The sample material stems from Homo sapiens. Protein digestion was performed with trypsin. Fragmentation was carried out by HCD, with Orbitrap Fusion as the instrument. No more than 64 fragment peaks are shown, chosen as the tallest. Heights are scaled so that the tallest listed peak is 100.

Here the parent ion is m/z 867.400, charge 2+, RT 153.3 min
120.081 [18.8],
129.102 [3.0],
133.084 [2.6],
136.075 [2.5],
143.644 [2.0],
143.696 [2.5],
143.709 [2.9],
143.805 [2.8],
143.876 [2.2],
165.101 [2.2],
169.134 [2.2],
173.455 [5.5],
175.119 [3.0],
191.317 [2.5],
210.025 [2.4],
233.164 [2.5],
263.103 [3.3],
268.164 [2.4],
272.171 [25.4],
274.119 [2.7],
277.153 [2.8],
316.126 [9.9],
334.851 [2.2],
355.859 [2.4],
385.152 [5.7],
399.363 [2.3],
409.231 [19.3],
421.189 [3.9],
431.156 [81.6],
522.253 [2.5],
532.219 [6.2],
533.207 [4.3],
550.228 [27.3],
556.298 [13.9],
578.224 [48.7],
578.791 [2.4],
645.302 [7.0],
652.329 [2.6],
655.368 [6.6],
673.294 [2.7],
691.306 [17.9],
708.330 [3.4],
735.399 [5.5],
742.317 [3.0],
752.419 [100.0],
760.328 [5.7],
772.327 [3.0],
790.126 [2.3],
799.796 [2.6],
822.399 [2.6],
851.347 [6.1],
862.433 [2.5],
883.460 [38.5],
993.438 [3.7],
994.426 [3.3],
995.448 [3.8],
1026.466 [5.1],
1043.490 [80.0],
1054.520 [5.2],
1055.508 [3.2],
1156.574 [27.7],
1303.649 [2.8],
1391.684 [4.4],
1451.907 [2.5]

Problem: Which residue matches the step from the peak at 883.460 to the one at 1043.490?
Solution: They sit 160.030 apart, and that matches cysteine (C) with carbamidomethylation (residue mass 160.031).

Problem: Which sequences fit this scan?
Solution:
  [Gln->pyro-Glu]-QGFDFLC[Carbamidomethyl]MPVFHPR, 0.99

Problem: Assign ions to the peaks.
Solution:
175.119,y1 +R
272.171,y2 +P
409.231,y3 +H
556.298,y4 +F
655.368,y5 +V
752.419,y6 +P
883.460,y7 +M
1043.490,y8 +C[Carbamidomethyl]
522.253,y8^2
1156.574,y9 +L
578.791,y9^2
1303.649,y10 +F
652.329,y10^2
316.126,b3 +[Gln->pyro-Glu]-QGF
431.156,b4 +D
578.224,b5 +F
691.306,b6 +L
851.347,b7 +C[Carbamidomethyl]
735.399,y6-17
1026.466,y8-17
673.294,b6-18
550.228,a5
263.103,internal FD
274.119,internal LC[Carbamidomethyl]
421.189,internal FLC[Carbamidomethyl]
120.081,F immonium